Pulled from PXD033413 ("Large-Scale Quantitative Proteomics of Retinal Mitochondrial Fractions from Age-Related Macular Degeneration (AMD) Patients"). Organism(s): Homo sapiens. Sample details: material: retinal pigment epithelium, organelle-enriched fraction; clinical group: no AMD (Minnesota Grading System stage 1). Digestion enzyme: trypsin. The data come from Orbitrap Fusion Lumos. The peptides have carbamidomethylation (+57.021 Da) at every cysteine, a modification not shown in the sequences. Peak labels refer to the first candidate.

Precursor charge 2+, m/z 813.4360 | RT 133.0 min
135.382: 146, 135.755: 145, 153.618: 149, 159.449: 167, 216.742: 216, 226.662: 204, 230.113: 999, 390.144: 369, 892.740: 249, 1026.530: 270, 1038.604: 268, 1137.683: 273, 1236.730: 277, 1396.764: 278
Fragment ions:
| m/z | ion |
|---|---|
| 230.113 | y2 |
| 390.144 | y3 |
| 1038.604 | b9 |
| 1236.730 | b11 |
| 1396.764 | b12 |
Sequence: RVEDILQALVVCPN [highly likely, 90%]
Modified residues: only the fixed ones; Elemental formula: C70H120N20O22S; Monoisotopic mass: 1624.8607 Da; Precursor mass error: -2.0 ppm; Matched intensity: 55%; Bond coverage: 3 of 13; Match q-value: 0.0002; Protein: Zinc finger FYVE domain-containing protein 26 (ZFYVE26, Q68DK2); Neutral mass: 1624.857 Da; Residues the ladder does not order: R1-L9, P13-N14